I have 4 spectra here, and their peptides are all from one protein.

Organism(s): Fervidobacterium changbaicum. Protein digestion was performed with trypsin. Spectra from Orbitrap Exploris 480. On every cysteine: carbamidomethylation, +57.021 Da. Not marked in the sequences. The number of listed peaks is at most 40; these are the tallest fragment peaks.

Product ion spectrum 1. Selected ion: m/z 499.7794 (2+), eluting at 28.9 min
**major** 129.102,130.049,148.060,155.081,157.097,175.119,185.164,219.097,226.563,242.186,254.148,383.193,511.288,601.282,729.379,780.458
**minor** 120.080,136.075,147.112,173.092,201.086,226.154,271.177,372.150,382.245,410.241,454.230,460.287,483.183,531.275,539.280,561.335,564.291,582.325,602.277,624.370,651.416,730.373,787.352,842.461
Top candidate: GVIKPGVEAE
ID confidence: firm
Marked peaks: 148.060 y1 | 219.097 y2 | 601.282 y6 | 729.379 y7 | 842.461 y8 | 157.097 b2 | 651.416 b7 | 780.458 b8 | 130.049 y1-H2O | 201.086 y2-H2O | 129.102 a2 | 242.186 a3 | 155.081 internal-PG | 226.154 internal-KP | 254.148 internal-PGV | 382.245 internal-KPGV | 383.193 internal-PGVE | 454.230 internal-PGVEA

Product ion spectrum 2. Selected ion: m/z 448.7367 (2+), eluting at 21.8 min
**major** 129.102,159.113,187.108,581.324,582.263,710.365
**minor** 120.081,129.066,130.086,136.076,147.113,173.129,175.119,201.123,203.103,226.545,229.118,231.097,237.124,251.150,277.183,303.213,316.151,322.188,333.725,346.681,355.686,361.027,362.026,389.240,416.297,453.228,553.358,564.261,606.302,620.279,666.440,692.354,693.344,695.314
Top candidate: SVEMFRK
ID confidence: good
Marked peaks: 147.113 y1 | 303.213 y2 | 581.324 y4 | 710.365 y5 | 355.686 y5++ | 187.108 b2 | 316.151 b3 | 129.102 y1-H2O | 130.086 y1-NH3 | 692.354 y5-H2O | 693.344 y5-NH3 | 346.681 y5-H2O++ | 159.113 a2 | 201.123 internal-VE-CO | 229.118 internal-VE | 564.261 internal-EMFR | 120.081 immonium F

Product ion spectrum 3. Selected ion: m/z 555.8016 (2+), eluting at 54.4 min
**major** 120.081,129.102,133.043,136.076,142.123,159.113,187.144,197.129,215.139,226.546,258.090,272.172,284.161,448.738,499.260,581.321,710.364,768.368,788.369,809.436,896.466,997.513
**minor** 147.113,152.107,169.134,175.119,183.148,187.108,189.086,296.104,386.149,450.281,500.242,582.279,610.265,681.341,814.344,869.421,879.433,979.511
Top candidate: ITSVEMFRK
ID confidence: firm
Marked peaks: 147.113 y1 | 450.281 y3 | 581.321 y4 | 710.364 y5 | 809.436 y6 | 896.466 y7 | 448.738 y7++ | 997.513 y8 | 499.260 y8++ | 215.139 b2 | 129.102 y1-H2O | 879.433 y7-NH3 | 979.511 y8-H2O | 197.129 b2-H2O | 284.161 b3-H2O | 187.144 a2 | 159.113 internal-SV-CO | 187.108 internal-SV | 189.086 internal-TS | 120.081 immonium F

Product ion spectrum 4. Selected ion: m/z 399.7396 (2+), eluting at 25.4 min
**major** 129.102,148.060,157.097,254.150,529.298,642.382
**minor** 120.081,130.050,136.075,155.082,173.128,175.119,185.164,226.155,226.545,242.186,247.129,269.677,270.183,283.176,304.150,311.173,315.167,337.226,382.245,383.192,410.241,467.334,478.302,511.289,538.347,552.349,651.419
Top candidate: GVIKPGVE
ID confidence: firm
Marked peaks: 148.060 y1 | 247.129 y2 | 304.150 y3 | 529.298 y5 | 642.382 y6 | 157.097 b2 | 270.183 b3 | 552.349 b6 | 651.419 b7 | 130.050 y1-H2O | 383.192 y4-H2O | 511.289 y5-H2O | 478.302 b5-NH3 | 129.102 a2 | 242.186 a3 | 155.082 internal-PG | 226.155 internal-KP | 254.150 internal-PGV | 283.176 internal-KPG | 382.245 internal-KPGV

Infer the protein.
Elongation factor Tu (tuf, A0ABX5QRM1).

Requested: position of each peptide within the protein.
GVIKPGVE (239-246), GVIKPGVEAE (239-248), ITSVEMFRK (261-269), SVEMFRK (263-269).

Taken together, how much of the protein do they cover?
They cover 5% of the protein, 19 of its 400 residues.